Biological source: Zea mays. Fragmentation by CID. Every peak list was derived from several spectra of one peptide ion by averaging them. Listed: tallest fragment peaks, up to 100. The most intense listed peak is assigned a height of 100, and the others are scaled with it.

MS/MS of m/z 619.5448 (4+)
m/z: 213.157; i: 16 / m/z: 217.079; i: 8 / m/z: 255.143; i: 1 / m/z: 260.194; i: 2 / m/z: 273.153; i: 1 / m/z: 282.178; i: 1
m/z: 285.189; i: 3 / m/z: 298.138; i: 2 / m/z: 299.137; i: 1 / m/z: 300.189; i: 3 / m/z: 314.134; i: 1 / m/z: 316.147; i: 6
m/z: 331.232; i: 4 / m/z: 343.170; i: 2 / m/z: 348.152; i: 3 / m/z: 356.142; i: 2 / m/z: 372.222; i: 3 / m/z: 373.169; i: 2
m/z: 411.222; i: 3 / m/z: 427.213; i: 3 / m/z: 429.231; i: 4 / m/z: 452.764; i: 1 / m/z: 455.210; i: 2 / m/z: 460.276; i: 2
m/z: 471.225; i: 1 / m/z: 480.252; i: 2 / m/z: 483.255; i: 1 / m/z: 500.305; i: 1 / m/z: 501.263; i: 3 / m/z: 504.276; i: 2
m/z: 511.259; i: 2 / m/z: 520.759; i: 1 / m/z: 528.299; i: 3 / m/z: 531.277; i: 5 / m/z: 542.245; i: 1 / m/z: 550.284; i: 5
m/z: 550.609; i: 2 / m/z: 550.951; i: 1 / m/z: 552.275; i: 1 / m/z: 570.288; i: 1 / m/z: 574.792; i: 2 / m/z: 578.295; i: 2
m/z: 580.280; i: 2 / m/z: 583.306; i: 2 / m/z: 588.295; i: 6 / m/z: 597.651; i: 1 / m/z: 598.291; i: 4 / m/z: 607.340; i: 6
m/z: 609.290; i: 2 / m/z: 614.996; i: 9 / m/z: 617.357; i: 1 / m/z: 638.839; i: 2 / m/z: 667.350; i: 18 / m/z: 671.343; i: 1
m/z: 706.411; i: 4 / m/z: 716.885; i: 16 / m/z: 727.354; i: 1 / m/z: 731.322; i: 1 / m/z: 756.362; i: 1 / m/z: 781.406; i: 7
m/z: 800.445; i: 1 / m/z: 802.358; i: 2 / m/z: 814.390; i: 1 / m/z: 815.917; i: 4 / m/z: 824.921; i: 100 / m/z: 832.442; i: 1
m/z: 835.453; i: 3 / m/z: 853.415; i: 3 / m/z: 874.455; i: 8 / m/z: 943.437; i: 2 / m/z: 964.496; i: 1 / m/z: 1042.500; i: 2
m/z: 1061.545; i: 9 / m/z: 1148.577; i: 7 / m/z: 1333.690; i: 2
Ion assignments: y4 at 480.252; y5 +E at 609.290; y6 +F at 756.362; y7 +P at 853.415; y7^2 at 427.213; b3 +RAD at 343.170; b5 +PA at 511.259; b6 +S at 598.291; b6-H2O at 580.280; b9-H2O^2 at 471.225; b10-H2O^2 at 520.759; a6 at 570.288
Peptide: RADPASPYTVAQYN[Deamidated]SPFEFTGR 60%; or RADPASPYTVAQ[Deamidated]YNSPFEFTGR 30%
The peaks do not settle the modification site.